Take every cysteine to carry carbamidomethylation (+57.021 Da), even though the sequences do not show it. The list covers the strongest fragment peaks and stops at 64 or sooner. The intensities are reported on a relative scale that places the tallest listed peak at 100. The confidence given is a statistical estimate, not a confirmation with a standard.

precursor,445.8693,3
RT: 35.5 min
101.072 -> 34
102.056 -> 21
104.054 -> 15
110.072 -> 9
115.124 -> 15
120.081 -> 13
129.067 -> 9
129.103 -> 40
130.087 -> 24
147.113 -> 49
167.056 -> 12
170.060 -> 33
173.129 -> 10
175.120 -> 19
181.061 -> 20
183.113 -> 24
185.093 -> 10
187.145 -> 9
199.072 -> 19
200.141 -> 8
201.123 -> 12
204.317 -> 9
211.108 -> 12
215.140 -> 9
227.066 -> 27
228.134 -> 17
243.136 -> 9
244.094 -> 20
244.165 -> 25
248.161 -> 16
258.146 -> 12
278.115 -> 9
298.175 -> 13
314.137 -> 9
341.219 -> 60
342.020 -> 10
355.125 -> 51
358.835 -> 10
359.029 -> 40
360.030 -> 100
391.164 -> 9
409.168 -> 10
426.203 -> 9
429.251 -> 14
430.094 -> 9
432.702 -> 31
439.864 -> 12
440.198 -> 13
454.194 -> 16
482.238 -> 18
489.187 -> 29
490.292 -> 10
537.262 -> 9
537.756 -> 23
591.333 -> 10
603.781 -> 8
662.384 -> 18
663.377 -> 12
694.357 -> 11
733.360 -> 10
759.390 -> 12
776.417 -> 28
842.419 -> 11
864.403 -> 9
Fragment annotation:
  147.11 y1 +K
  244.17 y2 +P
  341.22 y3 +P
  228.13 y4(2+) +N
  864.40 y7 +FS[+27.9949]M[+15.9949]
  432.70 y7(2+)
  482.24 y8(2+) +V
  603.78 y10(2+) +DQ
  129.10 y1-H2O
  130.09 y1-NH3
  537.26 y9-H2O(2+)
  537.76 y9-NH3(2+)
  227.07 b2-H2O
  355.13 b3-H2O
  454.19 b4-H2O
  102.06 a1
  439.86 prec-H2O(3+)
  440.20 prec-NH3(3+)
  101.07 immonium Q
  104.05 immonium M
  120.08 immonium F
First choice: EDQVFS[+27.9949]M[+15.9949]NPPK [probable]
Formula: C57H86N14O21S
Matched intensity: 43%
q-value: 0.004
Taxon: Homo sapiens
Neutral mass: 1334.586 Da

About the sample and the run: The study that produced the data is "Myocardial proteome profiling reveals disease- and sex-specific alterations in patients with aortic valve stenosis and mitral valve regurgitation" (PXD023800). The sample comes from Homo sapiens. Experimental condition: run type: pooled QC; method: Q Exactive HF-X, label-free data-dependent acquisition, unfractionated. Proteins were proteolysed with trypsin. MS/MS fragmentation: HCD.